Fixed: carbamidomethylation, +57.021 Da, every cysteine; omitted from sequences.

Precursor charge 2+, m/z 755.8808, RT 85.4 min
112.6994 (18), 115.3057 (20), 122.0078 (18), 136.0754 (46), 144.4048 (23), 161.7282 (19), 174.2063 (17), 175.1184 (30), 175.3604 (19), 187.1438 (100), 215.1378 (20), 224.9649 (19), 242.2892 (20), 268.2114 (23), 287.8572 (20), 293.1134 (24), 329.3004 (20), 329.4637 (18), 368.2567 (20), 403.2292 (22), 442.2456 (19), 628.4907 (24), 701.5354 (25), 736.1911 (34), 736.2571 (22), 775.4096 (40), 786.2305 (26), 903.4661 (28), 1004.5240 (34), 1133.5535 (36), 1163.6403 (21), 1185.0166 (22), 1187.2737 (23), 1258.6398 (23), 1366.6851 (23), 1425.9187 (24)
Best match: TLYETQCLVLDR
Conf.: almost certain, 99%
Elemental formula: C65H107N17O22S
Calculated mass: 1509.7497 Da
Matched intensity: 38%
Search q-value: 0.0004
Measured neutral mass: 1509.747 Da
Stretches of unproven order: T1-L2, C7-V9, L10-D11
Peaks accounted for: a2 (187.1438); Y immonium (136.0754); y6 (775.4096); y9 (1133.5535); y8 (1004.5240); y1 (175.1184); y7 (903.4661); y3 (403.2292); b2 (215.1378)

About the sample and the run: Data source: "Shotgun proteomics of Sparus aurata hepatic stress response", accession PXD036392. This one is from Sparus aurata. Experimental condition: material: liver; trial: net handling; time: 45 days. Digestion: trypsin. Acquired on Q Exactive.